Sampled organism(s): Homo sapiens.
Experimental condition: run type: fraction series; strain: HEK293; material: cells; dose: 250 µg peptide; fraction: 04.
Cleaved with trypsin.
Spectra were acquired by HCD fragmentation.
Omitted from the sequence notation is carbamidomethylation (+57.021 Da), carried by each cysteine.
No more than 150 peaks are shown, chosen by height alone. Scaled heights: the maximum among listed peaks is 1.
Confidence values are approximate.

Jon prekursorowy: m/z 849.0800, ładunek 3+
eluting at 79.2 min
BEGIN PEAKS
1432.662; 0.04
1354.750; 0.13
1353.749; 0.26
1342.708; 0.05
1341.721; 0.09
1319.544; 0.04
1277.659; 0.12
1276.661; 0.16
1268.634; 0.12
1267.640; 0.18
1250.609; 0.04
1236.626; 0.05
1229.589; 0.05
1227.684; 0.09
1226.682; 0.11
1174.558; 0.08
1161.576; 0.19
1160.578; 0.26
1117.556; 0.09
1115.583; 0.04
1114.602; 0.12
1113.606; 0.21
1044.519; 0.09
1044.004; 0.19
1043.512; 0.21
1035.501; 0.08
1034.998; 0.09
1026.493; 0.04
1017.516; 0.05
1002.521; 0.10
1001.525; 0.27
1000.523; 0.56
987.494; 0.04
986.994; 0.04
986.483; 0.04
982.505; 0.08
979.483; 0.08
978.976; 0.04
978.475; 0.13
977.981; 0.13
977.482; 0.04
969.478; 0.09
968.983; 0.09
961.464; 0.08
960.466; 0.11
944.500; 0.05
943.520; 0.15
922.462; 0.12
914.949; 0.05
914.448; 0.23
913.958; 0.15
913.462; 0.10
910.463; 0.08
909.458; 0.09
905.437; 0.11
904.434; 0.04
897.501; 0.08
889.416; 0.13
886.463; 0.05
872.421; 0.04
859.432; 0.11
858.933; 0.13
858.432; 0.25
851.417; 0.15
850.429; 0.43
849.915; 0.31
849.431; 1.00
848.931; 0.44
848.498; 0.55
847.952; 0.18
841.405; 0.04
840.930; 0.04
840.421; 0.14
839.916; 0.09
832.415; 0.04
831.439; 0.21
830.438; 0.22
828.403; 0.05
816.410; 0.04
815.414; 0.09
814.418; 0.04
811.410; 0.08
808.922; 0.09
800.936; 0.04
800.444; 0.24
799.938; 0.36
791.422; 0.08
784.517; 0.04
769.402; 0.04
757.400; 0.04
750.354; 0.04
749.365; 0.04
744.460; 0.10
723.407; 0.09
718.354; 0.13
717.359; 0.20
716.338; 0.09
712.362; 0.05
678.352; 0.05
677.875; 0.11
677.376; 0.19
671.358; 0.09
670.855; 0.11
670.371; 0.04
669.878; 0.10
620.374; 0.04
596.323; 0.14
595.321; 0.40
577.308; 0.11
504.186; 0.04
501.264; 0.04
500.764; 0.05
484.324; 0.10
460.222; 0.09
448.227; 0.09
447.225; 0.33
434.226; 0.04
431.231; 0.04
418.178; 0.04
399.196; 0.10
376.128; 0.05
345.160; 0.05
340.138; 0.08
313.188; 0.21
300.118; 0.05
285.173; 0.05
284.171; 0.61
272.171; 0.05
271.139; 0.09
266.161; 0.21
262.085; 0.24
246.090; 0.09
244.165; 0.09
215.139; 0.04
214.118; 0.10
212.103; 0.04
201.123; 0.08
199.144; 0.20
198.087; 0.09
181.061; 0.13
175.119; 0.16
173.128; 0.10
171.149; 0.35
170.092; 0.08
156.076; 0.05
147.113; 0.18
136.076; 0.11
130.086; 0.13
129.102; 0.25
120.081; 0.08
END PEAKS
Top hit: VVNM(ox)NQQSDTADLLGGYKPVDHK (confident)
Modified residues: oxidation on M4
Molecular formula: C108H173N31O38S
Theoretical neutral mass: 2544.2279 Da
Precursor mass error: -3.8 ppm
Source protein: Midasin (MDN1, Q9NU22)
Protein positions: 700-722
Measured neutral mass: 2544.218 Da
Residues the ladder does not order: S8-D9, T10-A11, G15-Y17, P19-V20
Assignments:
147.113 y1
284.171 y2
399.196 y3
595.321 y5
723.407 y6
1000.523 y9
500.764 y9^2
1113.606 y10
1226.682 y11
1341.721 y12
757.400 y14^2
858.432 y16^2
922.462 y17^2
986.483 y18^2
1043.512 y19^2
199.144 b2
313.188 b3
460.222 b4
1319.544 b12
129.102 y1-H2O
130.086 y1-NH3
266.161 y2-H2O
577.308 y5-H2O
982.505 y9-H2O
913.462 y17-H2O^2
913.958 y17-NH3^2
977.482 y18-H2O^2
977.981 y18-NH3^2
1034.998 y19-NH3^2
171.149 a2
376.128 int. NM(ox)N
504.186 int. NM(ox)NQ
136.076 imm(Y)
285.173 y2 13C
501.264 y9^2 13C
596.323 y5 13C
858.933 y16^2 13C
859.432 y16^2 13C2
978.475 y18-NH3^2 13C
978.976 y18-NH3^2 13C2
979.483 y18-NH3^2 13C3
1001.525 y9 13C
1002.521 y9 13C2
1035.501 y19-NH3^2 13C
1114.602 y10 13C
1227.684 y11 13C